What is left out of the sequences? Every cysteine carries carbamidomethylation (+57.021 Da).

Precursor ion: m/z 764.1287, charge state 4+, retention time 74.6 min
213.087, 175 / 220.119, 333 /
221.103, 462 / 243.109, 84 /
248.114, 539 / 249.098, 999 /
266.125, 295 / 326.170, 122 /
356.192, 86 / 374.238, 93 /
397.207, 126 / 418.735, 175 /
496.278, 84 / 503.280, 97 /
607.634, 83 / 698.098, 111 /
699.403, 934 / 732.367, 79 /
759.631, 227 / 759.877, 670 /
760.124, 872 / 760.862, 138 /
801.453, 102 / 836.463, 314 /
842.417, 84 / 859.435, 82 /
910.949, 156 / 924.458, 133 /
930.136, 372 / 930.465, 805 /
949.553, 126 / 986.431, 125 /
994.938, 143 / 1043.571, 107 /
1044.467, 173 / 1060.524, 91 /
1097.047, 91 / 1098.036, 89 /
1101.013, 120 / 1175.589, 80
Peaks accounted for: 213.087 int PD; 248.114 b2-H2O; 249.098 b2-NH3; 266.125 b2; 326.170 int PDL; 374.238 y4; 397.207 int PVEA; 418.735 y8++; 496.278 int PVEAV; 503.280 y5; 607.634 y17+++; 699.403 y7; 759.631 precursor-H2O++++; 759.877 precursor-NH3++++; 760.124 precursor-NH3++++ isotope; 836.463 y8; 842.417 y16++; 859.435 y24+++; 910.949 y17++; 930.136 y26+++; 930.465 y26+++ isotope; 949.553 y9; 994.938 b18-NH3++; 1044.467 b19-NH3++; 1097.047 y20++; 1101.013 b20-NH3++
Candidates, best first:
1. QHPDLNGVCIVHCETSTGVIHPVEAVGK (strong)
Modifications: only the fixed ones
Mass error: -0.1 ppm
From protein: Alanine--glyoxylate aminotransferase (NEMVEDRAFT_v1g170730, A7SHM7)
Observed mass: 3052.486 Da
Order not shown by the fragments: Q1-H2, P3-D4, L5-V8, C9-V11, C13-V19, P22-V23, A25-K28

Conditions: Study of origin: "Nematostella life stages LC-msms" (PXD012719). Biological source: Nematostella vectensis. Proteolysis: trypsin. Acquired on Q Exactive with HCD.